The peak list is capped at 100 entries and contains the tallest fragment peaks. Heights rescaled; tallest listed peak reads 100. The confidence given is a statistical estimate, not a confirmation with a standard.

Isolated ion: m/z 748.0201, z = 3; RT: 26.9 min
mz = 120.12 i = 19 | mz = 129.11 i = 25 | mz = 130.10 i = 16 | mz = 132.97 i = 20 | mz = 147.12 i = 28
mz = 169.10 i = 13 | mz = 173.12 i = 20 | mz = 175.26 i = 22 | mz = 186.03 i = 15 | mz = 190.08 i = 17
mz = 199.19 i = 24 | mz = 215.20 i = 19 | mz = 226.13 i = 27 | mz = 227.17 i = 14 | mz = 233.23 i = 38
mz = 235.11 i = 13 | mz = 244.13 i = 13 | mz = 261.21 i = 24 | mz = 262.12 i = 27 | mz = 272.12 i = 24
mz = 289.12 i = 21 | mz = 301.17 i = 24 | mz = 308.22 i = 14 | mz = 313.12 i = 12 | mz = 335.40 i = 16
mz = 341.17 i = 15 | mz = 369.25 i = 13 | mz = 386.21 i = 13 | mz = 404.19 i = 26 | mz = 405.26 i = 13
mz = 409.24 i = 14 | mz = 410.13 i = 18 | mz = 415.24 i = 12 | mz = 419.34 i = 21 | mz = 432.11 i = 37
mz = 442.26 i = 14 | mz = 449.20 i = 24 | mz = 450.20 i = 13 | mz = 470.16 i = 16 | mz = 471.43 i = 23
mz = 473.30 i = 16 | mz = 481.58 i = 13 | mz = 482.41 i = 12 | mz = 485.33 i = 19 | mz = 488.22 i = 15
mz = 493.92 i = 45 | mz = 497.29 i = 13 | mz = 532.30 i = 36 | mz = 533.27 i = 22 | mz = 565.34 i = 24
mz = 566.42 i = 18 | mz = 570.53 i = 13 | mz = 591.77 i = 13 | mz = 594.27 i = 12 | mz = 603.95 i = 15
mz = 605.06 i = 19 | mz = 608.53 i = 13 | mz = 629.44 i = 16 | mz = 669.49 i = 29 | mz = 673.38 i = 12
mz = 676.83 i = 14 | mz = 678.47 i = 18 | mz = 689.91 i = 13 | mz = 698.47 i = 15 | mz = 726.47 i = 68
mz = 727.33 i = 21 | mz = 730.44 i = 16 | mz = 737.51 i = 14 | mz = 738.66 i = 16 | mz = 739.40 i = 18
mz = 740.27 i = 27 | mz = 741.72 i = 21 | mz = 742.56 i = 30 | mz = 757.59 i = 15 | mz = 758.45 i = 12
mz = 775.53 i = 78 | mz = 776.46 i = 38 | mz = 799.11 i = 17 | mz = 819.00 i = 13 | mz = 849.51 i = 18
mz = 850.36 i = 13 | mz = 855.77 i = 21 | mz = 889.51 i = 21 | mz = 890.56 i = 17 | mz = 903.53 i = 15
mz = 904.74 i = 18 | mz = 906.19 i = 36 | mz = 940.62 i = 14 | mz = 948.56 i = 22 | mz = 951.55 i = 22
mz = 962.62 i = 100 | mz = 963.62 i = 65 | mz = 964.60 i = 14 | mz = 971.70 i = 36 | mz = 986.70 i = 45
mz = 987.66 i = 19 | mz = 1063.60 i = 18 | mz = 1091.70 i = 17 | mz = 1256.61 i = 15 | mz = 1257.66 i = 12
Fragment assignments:
175.26: y_1 +R
419.34: y_3 +IM
532.30: y_4 +I
669.49: y_5 +H
726.47: y_6 +G
889.51: y_7 +Y
986.70: y_8 +P
493.92: y_8^2
673.38: y_12^2
799.11: y_14^2 +NH
906.19: y_16^2 +TI
971.70: y_17^2 +M
173.12: b_2 +DG
301.17: b_3 +Q
432.11: b_4 +M
1256.61: b_12
962.62: y_17-H2O^2
855.77: y_15^2 or b_16^2
727.33: y_6 13C
987.66: y_8 13C
1257.66: b_12 13C
Shortlist:
1) DGQMTINHTSGNPYGHIIMR - 0.99
Mods: none
Formula: C94H148N30O30S2
Monoisotopic mass: 2241.0419 Da
Share of listed intensity explained: 30%
Bonds covered: 12 of 19
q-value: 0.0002

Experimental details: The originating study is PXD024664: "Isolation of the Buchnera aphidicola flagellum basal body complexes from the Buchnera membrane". The sample derives from Buchnera aphidicola str. APS (Acyrthosiphon pisum). Tests a procedure to isolate flagellum basal body complexes from the membrane of the aphid endosymbiont Buchnera aphidicola. Samples were taken at five successive purification steps (lysate, pH 10, first spin, third spin, final pellet) and analysed by proteomics to follow the enrichment of flagellum-related proteins. Buchnera cells isolated from pea aphids, lysed (lysozyme, EDTA, Triton, DNase), pH 10, 5000g spins, 30,000g pellet in TET buffer; SDS-PAGE bands excised; C18 nanoLC-MS/MS on Orbitrap Fusion, HCD; SEQUEST/Proteome Discoverer. The sample: strain: APS (symbiont of Acyrthosiphon pisum); material: Buchnera cells isolated from pea aphids; host: Acyrthosiphon pisum line LSR1, 4th instar. Proteolytic enzyme: trypsin. Acquisition instrument: Orbitrap Fusion. Expect fragment mass errors of up to 0.5 m/z.